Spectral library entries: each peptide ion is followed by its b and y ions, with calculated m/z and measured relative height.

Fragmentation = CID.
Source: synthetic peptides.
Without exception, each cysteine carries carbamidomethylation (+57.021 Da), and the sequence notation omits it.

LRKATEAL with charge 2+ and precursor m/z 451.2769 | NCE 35
```text
[132.10,0.050] "y1"
[203.14,0.230] "y2"
[235.17,0.020] "b4^2+"
[270.19,0.140] "b2"
[285.69,0.050] "b5^2+"
[332.18,0.200] "y3"
[350.21,0.180] "b6^2+"
[385.73,1.000] "b7^2+"
[394.73,0.620] "y7^2+"
[398.29,0.120] "b3"
[433.23,0.180] "y4"
[469.32,0.160] "b4"
[570.37,0.140] "b5"
[632.36,0.070] "y6"
[699.41,0.430] "b6"
[770.45,0.180] "b7"
[788.46,0.050] "y7"
```

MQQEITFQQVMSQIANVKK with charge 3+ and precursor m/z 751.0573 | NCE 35
```text
[260.11,0.060] "b2"
[388.16,0.020] "b3"
[517.21,0.030] "b4"
[559.36,0.020] "y5"
[630.29,0.030] "b5"
[687.38,0.030] "y12^2+"
[731.34,0.010] "b6"
[760.92,0.030] "y13^2+"
[811.44,0.240] "y14^2+"
[867.98,0.200] "y15^2+"
[887.53,0.020] "y8"
[932.50,0.300] "y16^2+"
[996.53,1.000] "y17^2+"
[1018.57,0.030] "y9"
[1053.03,0.050] "b18^2+"
[1060.56,0.060] "y18^2+"
```

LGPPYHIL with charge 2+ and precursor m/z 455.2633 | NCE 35
```text
[171.11,0.010] "b2"
[370.21,1.000] "y6^2+"
[389.72,0.030] "b7^2+"
[398.72,0.030] "y7^2+"
[642.36,0.050] "y5"
[739.41,0.050] "y6"
[796.44,0.030] "y7"
```

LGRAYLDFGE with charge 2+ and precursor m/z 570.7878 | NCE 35
```text
[171.11,0.010] "b2"
[205.08,0.320] "y2"
[327.21,0.060] "b3"
[352.15,0.370] "y3"
[395.22,0.050] "b7^2+"
[398.25,0.110] "b4"
[467.18,0.230] "y4"
[468.75,0.270] "b8^2+"
[485.74,0.040] "y8^2+"
[497.26,0.400] "b9^2+"
[514.25,0.100] "y9^2+"
[561.31,0.910] "b5"
[580.26,0.090] "y5"
[674.40,0.670] "b6"
[743.32,0.040] "y6"
[789.43,1.000] "b7"
[814.36,0.040] "y7"
[936.49,1.000] "b8"
[970.46,0.020] "y8"
[993.52,0.460] "b9"
[1027.48,0.020] "y9"
```

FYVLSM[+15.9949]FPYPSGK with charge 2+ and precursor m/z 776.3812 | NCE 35
```text
[291.17,0.070] "y3"
[311.14,0.420] "b2"
[388.22,0.980] "y4"
[410.21,0.410] "b3"
[515.24,0.030] "y9^2+"
[523.29,0.130] "b4"
[551.28,0.100] "y5"
[571.78,0.020] "y10^2+"
[610.32,0.070] "b5"
[621.32,0.190] "y11^2+"
[648.34,0.730] "y6"
[702.85,0.040] "y12^2+"
[757.36,0.220] "b6"
[795.40,0.560] "y7"
[904.43,0.360] "b7"
[942.44,0.260] "y8"
[1001.48,0.050] "b8"
[1029.47,1.000] "y9"
[1142.56,0.630] "y10"
[1164.54,0.850] "b9"
[1241.62,0.250] "y11"
[1261.60,0.050] "b10"
[1348.63,0.200] "b11"
[1405.65,0.030] "b12"
```

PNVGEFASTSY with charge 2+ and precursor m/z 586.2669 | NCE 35
```text
[182.08,0.150] "y1"
[212.10,0.020] "b2"
[269.11,0.210] "y2"
[311.17,0.070] "b3"
[368.19,0.030] "b4"
[370.16,0.110] "y3"
[457.19,0.790] "y4"
[497.24,0.910] "b5"
[528.23,0.570] "y5"
[644.30,0.620] "b6"
[675.30,0.890] "y6"
[715.34,1.000] "b7"
[802.37,0.180] "b8"
[804.34,0.040] "y7"
[861.36,0.040] "y8"
[903.42,0.170] "b9"
[990.45,0.330] "b10"
```

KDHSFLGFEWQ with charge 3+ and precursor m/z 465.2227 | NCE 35
```text
[147.08,0.127] "y1"
[333.16,0.113] "y2"
[364.69,0.070] "b6^2+"
[393.20,0.014] "b7^2+"
[531.26,0.408] "b9^2+"
[575.77,0.014] "y9^2+"
[615.29,0.197] "b5"
[624.30,1.000] "b10^2+"
[633.28,0.113] "y10^2+"
[1061.51,0.014] "b9"
```